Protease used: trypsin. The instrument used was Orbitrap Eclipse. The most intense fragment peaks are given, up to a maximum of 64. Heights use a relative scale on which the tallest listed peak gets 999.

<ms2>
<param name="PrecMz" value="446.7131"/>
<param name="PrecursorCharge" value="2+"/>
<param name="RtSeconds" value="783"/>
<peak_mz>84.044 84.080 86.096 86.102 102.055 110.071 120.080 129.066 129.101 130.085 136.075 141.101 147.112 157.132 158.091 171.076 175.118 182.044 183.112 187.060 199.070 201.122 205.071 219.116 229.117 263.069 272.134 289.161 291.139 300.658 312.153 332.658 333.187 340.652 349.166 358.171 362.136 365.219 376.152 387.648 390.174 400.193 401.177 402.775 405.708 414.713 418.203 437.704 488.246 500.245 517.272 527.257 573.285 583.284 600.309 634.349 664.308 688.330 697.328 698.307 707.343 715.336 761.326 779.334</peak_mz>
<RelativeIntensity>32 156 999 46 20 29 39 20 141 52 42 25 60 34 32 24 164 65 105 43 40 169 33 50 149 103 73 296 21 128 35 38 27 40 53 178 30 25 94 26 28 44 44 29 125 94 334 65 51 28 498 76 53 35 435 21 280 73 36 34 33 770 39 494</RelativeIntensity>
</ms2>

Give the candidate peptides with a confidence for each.
#1 IDM[Oxidation]VENR: very high

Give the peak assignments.
y1 175.118; y2 289.161; y3 418.203; y4 517.272; y5 664.308; y5++ 332.658; y6 779.334; y6++ 390.174; b2 229.117; b3 376.152; y1-NH3 158.091; y2-NH3 272.134; y3-H2O 400.193; y3-NH3 401.177; y4-NH3 500.245; y5-CH4SO 600.309; y5-CH4SO++ 300.658; y6-CH4SO 715.336; y6-H2O 761.326; y6-CH4SO++ 358.171; b3-CH4SO 312.153; a2 201.122; prec-CH4SO++ 414.713; prec-H2O++ 437.704; internal DM[Oxidation] 263.069; internal DM[Oxidation]V 362.136; immonium E-H2O 84.044; immonium L/I 86.096; immonium E 102.055

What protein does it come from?
argininosuccinate synthase (KIW84_042023, A0A9D4XBQ5, Pisum sativum), residues 335 to 341; number of other genes with the same peptide: 2.

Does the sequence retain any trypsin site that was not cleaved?
None were missed.